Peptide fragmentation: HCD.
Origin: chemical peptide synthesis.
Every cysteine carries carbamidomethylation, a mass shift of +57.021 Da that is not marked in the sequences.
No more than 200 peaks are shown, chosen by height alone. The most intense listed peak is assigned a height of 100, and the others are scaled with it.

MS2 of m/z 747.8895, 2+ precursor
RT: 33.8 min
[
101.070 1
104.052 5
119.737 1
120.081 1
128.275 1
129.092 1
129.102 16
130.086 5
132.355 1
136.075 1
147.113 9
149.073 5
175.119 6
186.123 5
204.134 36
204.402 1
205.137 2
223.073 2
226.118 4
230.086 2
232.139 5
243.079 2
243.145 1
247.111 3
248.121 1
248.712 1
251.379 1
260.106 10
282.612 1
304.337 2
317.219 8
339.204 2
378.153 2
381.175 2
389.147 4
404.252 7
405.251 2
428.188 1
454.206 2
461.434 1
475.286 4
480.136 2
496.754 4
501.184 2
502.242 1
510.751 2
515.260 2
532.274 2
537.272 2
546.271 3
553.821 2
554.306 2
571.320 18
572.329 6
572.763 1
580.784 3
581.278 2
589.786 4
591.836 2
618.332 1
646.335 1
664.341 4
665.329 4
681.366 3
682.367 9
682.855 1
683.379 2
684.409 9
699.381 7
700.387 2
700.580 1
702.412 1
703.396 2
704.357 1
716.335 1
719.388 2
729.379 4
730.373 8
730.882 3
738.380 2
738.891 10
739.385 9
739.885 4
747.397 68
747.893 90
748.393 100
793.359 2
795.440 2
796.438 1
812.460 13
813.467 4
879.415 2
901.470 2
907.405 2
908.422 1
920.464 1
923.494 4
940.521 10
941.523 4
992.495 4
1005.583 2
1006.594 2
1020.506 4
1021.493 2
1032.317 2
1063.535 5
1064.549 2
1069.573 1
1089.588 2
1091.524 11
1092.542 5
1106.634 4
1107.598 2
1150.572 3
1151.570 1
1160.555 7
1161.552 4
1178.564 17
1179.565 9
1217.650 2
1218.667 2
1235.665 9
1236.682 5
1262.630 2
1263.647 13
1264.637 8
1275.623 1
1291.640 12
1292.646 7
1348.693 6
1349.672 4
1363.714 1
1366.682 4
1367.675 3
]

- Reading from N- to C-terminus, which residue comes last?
  Lysine, K.

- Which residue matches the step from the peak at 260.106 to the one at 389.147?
  With a residue mass of 129.043, glutamate (E) matches the gap of 129.041.

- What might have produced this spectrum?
  MQETFRNLASIGK [confident]

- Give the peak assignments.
  748.393 -> precursor²⁺ 13C | 747.893 -> precursor²⁺ | 204.134 -> y2 | 1178.564 -> b10 | 129.102 -> y1-H2O | 1263.647 -> a11 | 1291.640 -> b11 | 1091.524 -> b9 | 738.891 -> precursor-H2O²⁺ | 260.106 -> b2 | 147.113 -> y1 | 684.409 -> y7-H2O | 1235.665 -> y11 | 1179.565 -> b10 13C | 682.367 -> y12²⁺ | 317.219 -> y3 | 404.252 -> y4 | 1160.555 -> b10-H2O | 1292.646 -> b11 13C | 1348.693 -> b12 | 186.123 -> y2-H2O | 104.052 -> M immonium | 130.086 -> y1-NH3 | 1063.535 -> a9 | 1161.552 -> b10-H2O 13C | 992.495 -> a8 | 1020.506 -> b8 | 475.286 -> y5 | 589.786 -> b10²⁺ | 1106.634 -> y10 | 389.147 -> b3 | 1150.572 -> a10 | 580.784 -> b10-H2O²⁺ | 546.271 -> b9²⁺ | 907.405 -> b7 | 793.359 -> b6 | 510.751 -> b8²⁺ | 243.079 -> b2-NH3 | 1217.650 -> y11-H2O | 1005.583 -> y9 | 205.137 -> y2 13C | 553.821 -> y10²⁺ | 581.278 -> b10-NH3²⁺ | 454.206 -> b7²⁺ | 1006.594 -> y9 13C | 537.272 -> b9-H2O²⁺ | 1089.588 -> y10-NH3 | 405.251 -> y4 13C | 879.415 -> a7 | 1151.570 -> a10 13C | 1363.714 -> y12 | 646.335 -> b11²⁺ | 502.242 -> b8-NH3²⁺ | 618.332 -> y11²⁺ | 702.412 -> y7 | 120.081 -> F immonium | 101.070 -> Q immonium